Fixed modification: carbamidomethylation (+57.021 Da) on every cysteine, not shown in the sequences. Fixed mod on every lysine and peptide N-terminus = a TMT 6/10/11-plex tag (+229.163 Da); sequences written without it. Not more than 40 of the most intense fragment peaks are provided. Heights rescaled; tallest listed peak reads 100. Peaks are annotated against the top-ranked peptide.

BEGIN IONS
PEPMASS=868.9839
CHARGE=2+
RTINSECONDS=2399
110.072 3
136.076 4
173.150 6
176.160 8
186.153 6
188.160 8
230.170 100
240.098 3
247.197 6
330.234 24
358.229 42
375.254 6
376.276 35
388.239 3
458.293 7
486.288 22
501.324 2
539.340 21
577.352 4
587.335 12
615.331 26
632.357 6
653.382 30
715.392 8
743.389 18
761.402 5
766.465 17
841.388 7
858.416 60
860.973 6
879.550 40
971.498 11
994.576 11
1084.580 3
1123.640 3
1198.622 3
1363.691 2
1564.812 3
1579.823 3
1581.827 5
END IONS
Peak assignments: y1 +K 376.28; y2 +Y 539.34; y3 +N 653.38; y4 +I 766.47; y5 +I 879.55; y6 +N[+0.9840] 994.58; b1 +Q 358.23; b2 +Q 486.29; b3 +E 615.33; b4 +Q 743.39; b5 +N[+0.9840] 858.42; b6 +I 971.50; b7 +I 1084.58; b8 +N 1198.62; b5-17 841.39; a1 330.23; a2 458.29; a3 587.34; a4 715.39; imm(Y) 136.08; whole tag 230.17
Best hit: QQEQN[+0.9840]IINYK
Assignment confidence: confident
Modifications: deamidation on N5; Mass error: +1.3 ppm; Bonds covered: 9 of 9; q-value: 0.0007; From protein: Alpha-actinin-3 (Actn3, O88990); Protein positions: 686-695; Observed mass: 1735.953 Da; Residues whose order the peaks leave open: none

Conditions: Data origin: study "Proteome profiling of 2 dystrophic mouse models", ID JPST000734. The sample originates from Mus musculus. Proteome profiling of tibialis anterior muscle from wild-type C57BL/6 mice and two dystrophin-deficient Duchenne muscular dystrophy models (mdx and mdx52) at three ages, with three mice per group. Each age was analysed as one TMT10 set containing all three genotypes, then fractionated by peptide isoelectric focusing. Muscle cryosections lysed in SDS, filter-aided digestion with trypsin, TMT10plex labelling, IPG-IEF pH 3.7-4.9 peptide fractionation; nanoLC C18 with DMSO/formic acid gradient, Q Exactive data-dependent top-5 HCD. Experimental condition: strain: C57BL/6 background; material: tibialis anterior muscle; health: mixed: healthy and Duchenne muscular dystrophy models; time: 16 weeks of age; multiplexed genotypes: wild type, mdx, mdx52 (3 mice each); fraction: IEF fraction 29. Protein cleavage by trypsin. Fragmentation by HCD; spectra measured on Q Exactive.